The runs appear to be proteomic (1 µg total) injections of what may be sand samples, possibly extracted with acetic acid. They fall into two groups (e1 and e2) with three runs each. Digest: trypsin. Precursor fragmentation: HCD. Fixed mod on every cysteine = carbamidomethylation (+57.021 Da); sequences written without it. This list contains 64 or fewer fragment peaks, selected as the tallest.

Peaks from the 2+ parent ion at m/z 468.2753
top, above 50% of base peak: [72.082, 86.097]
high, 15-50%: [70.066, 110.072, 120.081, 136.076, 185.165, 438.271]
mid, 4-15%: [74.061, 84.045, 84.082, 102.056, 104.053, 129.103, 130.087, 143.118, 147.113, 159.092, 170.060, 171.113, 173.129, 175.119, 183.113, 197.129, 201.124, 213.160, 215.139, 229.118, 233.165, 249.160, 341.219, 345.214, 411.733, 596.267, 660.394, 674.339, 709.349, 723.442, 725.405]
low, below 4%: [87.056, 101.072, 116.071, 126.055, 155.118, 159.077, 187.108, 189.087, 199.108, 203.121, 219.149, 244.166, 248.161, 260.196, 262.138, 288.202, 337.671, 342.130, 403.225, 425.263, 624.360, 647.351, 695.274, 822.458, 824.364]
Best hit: IPTAQHIR
Reliability: moderate, 80%
Other candidates: something unlisted, very weak, 20%
Observed mass: 934.536 Da
Fragment assignments: 175.12 -> y1; 288.20 -> y2; 425.26 -> y3; 624.36 -> y5; 725.41 -> y6; 822.46 -> y7; 411.73 -> y7++; 70.07 -> Imm-P; 74.06 -> Imm-T; 84.05 -> Imm-Q-NH3; 86.10 -> Imm-L/I; 101.07 -> Imm-Q; 110.07 -> Imm-H